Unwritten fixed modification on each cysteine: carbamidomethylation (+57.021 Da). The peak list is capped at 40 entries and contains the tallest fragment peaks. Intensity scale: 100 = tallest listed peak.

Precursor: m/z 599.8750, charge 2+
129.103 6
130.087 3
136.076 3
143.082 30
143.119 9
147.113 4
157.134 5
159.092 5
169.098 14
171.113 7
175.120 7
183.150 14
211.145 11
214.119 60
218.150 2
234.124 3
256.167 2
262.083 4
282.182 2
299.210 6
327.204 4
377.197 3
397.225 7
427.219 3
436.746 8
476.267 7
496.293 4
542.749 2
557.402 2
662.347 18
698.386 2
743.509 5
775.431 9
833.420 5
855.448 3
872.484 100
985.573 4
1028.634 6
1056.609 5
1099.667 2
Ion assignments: {"y1 +K": 147.11, "y2 +A": 218.15, "y5 +LLL": 557.40, "y7 +SV": 743.51, "y10 +N[Deamidated]GL": 1028.63, "y11 +A": 1099.67, "b2 +VA": 171.11, "y1-H2O": 129.10, "y1-NH3": 130.09, "a2": 143.12}
Rank 1: VAN[Deamidated]GLSVLLLAK
Confidence: high
Modified residues: deamidation on N3; Calculated monoisotopic mass: 1197.7333 Da; Mass error: +1.8 ppm; Intensity explained: 12%; Backbone bonds with an ion: 6 of 11; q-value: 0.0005; Residues the ladder does not order: N3-L5, S6-V7

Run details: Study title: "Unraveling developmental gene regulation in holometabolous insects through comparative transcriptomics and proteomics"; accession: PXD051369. Sample: Bombyx mori. Digested with trypsin. Precursors were fragmented using HCD; instrument: Orbitrap Exploris 480.